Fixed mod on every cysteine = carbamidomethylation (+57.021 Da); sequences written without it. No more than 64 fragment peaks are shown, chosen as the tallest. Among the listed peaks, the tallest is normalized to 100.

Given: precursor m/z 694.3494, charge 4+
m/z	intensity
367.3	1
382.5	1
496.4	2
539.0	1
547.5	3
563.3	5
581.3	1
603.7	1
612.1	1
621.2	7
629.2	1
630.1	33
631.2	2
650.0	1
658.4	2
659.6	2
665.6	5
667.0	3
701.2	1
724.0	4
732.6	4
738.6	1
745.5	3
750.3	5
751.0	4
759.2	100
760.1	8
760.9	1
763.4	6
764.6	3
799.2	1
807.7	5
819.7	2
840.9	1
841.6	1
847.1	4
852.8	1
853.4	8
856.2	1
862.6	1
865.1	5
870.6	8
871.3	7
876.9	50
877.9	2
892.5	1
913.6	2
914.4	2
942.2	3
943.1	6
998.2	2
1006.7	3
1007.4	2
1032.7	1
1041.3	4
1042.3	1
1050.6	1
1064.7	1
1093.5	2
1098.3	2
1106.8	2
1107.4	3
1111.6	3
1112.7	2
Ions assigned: 563.3 -> y(5) | 763.4 -> y(7) | 630.1 -> y(12)^2 | 667.0 -> b(10)^2 | 759.2 -> b(12)^2 | 913.6 -> b(15)^2 | 942.2 -> b(16)^2 | 1006.7 -> b(17)^2 | 870.6 -> b(23)-18^3 | 876.9 -> b(23)^3 or y(23)-18^3 | 764.6 -> y(7) isotope
Top candidate: QVQIWRRSYDIAPPN(+0.98)GESLKDTAE
Est. probability: 0.75
Other contenders: something unlisted, probability 0.25

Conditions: The analysed material came from Schizosaccharomyces pombe OY26. The protease here was Glu-C. Fragment spectra were generated by CID and measured on LTQ Orbitrap Elite. Low-resolution MS/MS; allow 0.5 m/z on fragment masses.